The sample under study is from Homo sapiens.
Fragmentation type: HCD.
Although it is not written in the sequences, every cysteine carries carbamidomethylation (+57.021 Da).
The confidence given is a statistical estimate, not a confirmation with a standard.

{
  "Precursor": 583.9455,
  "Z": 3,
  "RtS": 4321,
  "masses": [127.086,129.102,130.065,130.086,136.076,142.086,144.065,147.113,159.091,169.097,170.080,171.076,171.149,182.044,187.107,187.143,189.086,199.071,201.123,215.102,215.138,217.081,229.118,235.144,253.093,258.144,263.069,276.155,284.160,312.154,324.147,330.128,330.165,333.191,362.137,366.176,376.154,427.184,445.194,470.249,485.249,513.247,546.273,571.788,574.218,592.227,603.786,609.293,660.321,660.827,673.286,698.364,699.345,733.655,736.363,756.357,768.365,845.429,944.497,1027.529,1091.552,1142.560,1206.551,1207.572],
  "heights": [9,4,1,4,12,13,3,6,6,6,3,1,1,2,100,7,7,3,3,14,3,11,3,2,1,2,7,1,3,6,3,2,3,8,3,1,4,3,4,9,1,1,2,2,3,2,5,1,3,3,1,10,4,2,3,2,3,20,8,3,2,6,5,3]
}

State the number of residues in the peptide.
14 residues.

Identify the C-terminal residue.
Lysine, written K.

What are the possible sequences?
DVDTLDM(ox)VFLDHWK (confidence 0.99)

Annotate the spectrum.
147.11 y1, 333.19 y2, 470.25 y3, 698.36 y5, 845.43 y6, 944.50 y7, 1091.55 y8, 546.27 y8^2, 1206.55 y9, 603.79 y9^2, 660.32 y10^2, 768.37 y12^2, 215.10 b2, 330.13 b3, 129.10 y1-H2O, 130.09 y1-NH3, 1027.53 y8-CH4SO, 1142.56 y9-CH4SO, 571.79 y9-CH4SO^2, 736.36 y12-CH4SO^2, 187.11 a2, 187.14 int(TL-CO), 189.09 int(DT-CO), 199.07 int(DT-H2O), 201.12 int(LD-CO), 215.14 int(TL), 217.08 int(DT), 229.12 int(LD), 253.09 int(DH), 263.07 int(DM(ox)), 312.15 int(DTL-H2O), 324.15 int(HW), 330.17 int(DTL), 362.14 int(DM(ox)V), 366.18 int(LDH), 376.15 int(LDM(ox)), 445.19 int(DTLD), 513.25 int(FLDH), 159.09 immonium W, 660.83 y10^2 isotope

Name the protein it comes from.
Catechol O-methyltransferase (COMT, P21964), residues 181 to 194.